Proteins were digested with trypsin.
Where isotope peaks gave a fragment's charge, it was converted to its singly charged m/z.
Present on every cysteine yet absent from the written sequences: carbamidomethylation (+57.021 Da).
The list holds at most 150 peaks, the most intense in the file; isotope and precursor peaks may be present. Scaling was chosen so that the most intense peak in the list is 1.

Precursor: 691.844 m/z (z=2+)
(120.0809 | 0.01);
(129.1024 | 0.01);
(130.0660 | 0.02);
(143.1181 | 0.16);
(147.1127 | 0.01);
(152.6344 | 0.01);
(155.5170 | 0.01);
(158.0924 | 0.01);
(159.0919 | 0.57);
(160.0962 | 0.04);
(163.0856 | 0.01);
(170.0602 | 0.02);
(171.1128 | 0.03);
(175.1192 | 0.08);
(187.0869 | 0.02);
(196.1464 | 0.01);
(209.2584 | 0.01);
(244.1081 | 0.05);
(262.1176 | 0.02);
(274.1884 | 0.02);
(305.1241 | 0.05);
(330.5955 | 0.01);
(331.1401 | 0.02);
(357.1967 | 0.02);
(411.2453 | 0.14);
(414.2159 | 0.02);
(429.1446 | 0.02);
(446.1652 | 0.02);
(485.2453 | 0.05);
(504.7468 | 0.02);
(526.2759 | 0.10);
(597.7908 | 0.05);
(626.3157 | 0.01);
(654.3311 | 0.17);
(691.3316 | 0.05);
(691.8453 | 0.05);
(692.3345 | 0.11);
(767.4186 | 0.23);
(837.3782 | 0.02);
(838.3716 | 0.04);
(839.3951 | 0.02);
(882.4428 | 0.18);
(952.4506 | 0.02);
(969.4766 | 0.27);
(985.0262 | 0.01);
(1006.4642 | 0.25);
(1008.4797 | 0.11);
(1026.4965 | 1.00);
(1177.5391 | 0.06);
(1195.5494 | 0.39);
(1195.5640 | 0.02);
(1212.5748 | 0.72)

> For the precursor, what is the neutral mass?
Multiplying (m/z − 1.00728) by 2 gives a neutral mass of 1381.673 Da.

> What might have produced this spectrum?
GIWGSDLQDHVR
Assignment confidence: 99%

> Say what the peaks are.
175.1192 y1 +R, 274.1884 y2 +V, 411.2453 y3 +H, 526.2759 y4 +D, 654.3311 y5 +Q, 767.4186 y6 +L, 882.4428 y7 +D, 969.4766 y8 +S, 485.2453 y8++, 1026.4965 y9 +G, 1212.5748 y10 +W, 171.1128 b2 +GI, 357.1967 b3 +W, 414.2159 b4 +G, 158.0924 y1-NH3, 952.4506 y8-NH3, 1008.4797 y9-H2O, 504.7468 y9-H2O++, 1195.5494 y10-NH3, 597.7908 y10-H2O++, 839.3951 b8-H2O, 143.1181 a2, 691.8453 parent++, 244.1081 int WG, 331.1401 int WGS, 446.1652 int WGSD, 159.0919 imm. W, 160.0962 imm. W 13C

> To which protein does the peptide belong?
Staphylococcal nuclease domain-containing protein 1 (LOC113498757, A0A7E5W287, Trichoplusia ni), residues 151 to 162.

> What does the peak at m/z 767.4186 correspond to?
m/z 767.4186 = y6; the last 6 residues (LQDHVR), charge 1+.

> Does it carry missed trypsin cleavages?
None.